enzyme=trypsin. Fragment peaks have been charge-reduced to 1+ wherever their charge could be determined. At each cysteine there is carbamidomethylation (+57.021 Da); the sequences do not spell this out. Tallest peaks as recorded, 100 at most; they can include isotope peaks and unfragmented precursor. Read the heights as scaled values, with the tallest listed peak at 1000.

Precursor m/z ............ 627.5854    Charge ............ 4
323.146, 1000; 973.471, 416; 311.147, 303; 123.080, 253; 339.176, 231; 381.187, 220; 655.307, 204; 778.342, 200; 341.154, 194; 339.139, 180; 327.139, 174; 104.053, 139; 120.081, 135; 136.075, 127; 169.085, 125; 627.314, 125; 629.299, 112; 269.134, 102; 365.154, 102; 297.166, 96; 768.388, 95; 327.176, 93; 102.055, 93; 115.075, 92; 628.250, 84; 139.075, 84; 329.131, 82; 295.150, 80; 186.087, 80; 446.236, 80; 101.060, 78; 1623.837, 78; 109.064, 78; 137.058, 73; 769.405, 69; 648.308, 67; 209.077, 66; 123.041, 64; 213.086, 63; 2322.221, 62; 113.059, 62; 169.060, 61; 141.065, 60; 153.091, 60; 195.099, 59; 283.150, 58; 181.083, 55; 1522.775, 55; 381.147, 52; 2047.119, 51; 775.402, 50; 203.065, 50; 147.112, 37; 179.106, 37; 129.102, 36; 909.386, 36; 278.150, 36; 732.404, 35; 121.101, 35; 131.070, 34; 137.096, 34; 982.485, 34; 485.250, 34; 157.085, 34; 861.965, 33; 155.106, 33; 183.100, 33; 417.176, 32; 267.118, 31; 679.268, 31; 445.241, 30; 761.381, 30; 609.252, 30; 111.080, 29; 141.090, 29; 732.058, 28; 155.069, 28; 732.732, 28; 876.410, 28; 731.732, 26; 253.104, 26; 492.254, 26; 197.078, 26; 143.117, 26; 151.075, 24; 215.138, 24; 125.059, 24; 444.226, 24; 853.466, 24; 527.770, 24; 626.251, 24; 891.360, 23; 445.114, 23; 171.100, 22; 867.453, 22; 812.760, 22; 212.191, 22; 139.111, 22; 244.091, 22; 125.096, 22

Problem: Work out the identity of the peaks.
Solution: 147.112 [y(1)], 278.150 [y(2)], 492.254 [y(4)], 655.307 [y(5)], 768.388 [y(6)], 867.453 [y(7)], 982.485 [y(8)], 731.732 [y(19)+++], 2322.221 [y(20)], 812.760 [y(21)+++], 186.087 [b(2)], 129.102 [y(1)-H2O], 169.060 [b(2)-NH3], 1623.837 [b(15)-NH3], 102.055 [imm. E], 104.053 [imm. M], 120.081 [imm. F], 136.075 [imm. Y]

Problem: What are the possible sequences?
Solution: ANEFLEVGKKQPALDVLYDVMK
ID confidence: 0.99